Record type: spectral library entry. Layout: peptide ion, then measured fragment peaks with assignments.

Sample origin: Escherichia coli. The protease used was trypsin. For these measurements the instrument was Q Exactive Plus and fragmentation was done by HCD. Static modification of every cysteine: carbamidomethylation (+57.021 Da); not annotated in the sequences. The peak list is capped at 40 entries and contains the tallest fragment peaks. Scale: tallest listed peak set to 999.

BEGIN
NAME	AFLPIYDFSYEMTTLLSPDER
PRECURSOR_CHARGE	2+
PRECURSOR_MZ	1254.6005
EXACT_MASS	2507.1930
ProductMz I ion
175.118 87 y1
183.148 306 int(LP-28)
191.117 153 a2
211.142 146 int(LP)
219.111 409 b2
304.160 684 y2
318.145 79
374.205 127 int(PIY)
429.248 139 b4
445.239 82
489.231 500 int(PIYD)
516.236 769 y4
602.310 106
603.269 999 y5
716.355 465 y6
829.436 112 y7
830.456 85
835.411 80
930.484 314 y8
931.516 97
1031.531 285 y9
1032.557 91
1162.564 332 y10
1222.019 89
1226.910 85
1245.595 89 parent-18^2+
1291.600 307 y11
1358.649 102
1454.669 395 y12
1519.608 86
1541.689 296 y13
1542.706 360 y13 13C
1688.743 358 y14
1689.775 257
1803.783 174 y15
1804.814 253
1966.829 270 y16
1967.863 173
2063.054 95
2177.005 261 y18
END
Est. probability: 99%